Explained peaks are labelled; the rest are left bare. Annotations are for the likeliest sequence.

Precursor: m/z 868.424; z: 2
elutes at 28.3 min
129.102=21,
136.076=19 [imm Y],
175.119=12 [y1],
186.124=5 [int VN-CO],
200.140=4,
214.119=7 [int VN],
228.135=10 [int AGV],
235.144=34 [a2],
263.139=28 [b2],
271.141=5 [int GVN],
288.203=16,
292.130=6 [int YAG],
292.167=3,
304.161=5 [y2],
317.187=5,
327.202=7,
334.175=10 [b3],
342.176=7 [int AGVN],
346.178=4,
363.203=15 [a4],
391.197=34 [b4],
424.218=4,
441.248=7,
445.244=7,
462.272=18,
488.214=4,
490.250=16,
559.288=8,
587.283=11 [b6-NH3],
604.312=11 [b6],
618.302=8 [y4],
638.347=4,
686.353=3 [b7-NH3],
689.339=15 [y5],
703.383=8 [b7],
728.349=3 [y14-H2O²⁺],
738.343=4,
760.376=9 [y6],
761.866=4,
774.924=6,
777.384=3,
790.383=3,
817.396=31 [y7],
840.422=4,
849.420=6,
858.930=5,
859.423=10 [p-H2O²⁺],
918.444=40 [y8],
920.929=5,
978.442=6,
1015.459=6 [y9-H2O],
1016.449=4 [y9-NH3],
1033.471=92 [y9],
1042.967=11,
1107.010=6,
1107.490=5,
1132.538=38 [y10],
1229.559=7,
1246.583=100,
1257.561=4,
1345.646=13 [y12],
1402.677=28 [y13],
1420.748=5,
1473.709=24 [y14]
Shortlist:
#1 VYAGVNVDTGAAQWER (prob. 99%)
Formula: C76H114N22O25
Calculated mass: 1734.8325 Da
Explained intensity: 64%
Bond coverage: 12 of 15
Source protein: TonB-dependent receptor plug (Celly_0667, F0RBA0)
Location: 856-871
Order not fixed by the main ion series: V1-Y2, V5-N6, Q13-W14

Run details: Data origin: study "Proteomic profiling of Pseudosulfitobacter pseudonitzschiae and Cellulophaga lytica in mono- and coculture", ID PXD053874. Organisms in this study: Cellulophaga lytica and Pseudosulfitobacter pseudonitzschiae. The sample: material: cells from agar colonies; medium: RMAR agar (1.2% agar). Protease: trypsin. Precursors were fragmented using HCD; instrument: Orbitrap Exploris 480.